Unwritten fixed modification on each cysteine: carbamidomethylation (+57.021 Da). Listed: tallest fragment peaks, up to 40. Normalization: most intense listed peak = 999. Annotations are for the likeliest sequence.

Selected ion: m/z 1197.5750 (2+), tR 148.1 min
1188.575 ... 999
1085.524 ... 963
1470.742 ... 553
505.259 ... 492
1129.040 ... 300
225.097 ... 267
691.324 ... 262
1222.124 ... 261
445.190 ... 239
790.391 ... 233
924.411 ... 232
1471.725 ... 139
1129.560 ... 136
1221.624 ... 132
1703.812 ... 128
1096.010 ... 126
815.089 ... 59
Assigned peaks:
225.097,b2
505.259,y5
691.324,y7
790.391,y8
924.411,b9
1085.524,y20^2+
1096.010,b20^2+
1129.040,y21^2+
1188.575,parent-H2O^2+
1470.742,y13
1703.812,b15
Top candidate: HSPSSVNSQPWHFIVADTAEGK
Probability: 90%
Error: -1.9 ppm
Organism: Pseudomonas putida

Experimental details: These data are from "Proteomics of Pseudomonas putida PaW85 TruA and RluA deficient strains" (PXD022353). Sample species: Pseudomonas putida KT2440. Sample conditions: strain: PaW85 (KT2440 isogenic); material: whole cells; genotype: rluA deletion; medium: M9 glucose + casamino acids; time: mid-log phase. enzyme=trypsin. Recorded on LTQ Orbitrap XL.